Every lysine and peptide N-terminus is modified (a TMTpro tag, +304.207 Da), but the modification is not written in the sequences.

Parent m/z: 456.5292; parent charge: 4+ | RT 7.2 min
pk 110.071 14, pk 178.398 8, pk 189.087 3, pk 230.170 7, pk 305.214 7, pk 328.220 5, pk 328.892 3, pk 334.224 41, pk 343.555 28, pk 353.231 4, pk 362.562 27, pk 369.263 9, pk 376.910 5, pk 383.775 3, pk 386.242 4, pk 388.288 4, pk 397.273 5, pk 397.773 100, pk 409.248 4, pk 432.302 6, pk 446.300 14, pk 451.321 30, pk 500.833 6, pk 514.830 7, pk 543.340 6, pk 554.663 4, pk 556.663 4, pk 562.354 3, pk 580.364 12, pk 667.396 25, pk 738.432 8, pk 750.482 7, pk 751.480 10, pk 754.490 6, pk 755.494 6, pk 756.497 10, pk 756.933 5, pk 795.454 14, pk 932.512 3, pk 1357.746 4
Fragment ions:
| m/z | ion |
|---|---|
| 110.071 | H immonium |
| 305.214 | intact tag |
| 343.555 | b4+++ |
| 362.562 | b5+++ |
| 369.263 | b1++ |
| 386.242 | b6+++ |
| 397.773 | b2++ |
| 446.300 | b3++ |
| 451.321 | y1+ |
| 514.830 | b4++ |
| 543.340 | b5++ |
| 562.354 | y2-H2O+ |
| 580.364 | y2+ |
| 667.396 | y3+ |
| 738.432 | y4+ |
| 795.454 | y5+ |
| 932.512 | y6+ |
Likeliest peptide: KGPHGASEK
Conf.: 99%
Calculated mass: 1822.0883 Da | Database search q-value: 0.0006 | Neutral mass: 1822.088 Da | Order not fixed by the main ion series: none

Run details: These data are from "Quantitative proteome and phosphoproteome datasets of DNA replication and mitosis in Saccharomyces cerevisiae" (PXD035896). The sample originates from Saccharomyces cerevisiae. Conditions of this sample: strain: W303; material: cells; genotype: wild type; medium: YEPD (yeast extract, peptone, glucose); method: TMT isobaric labelling. Proteins were subjected to digestion with trypsin. Note that fragmentation was by HCD.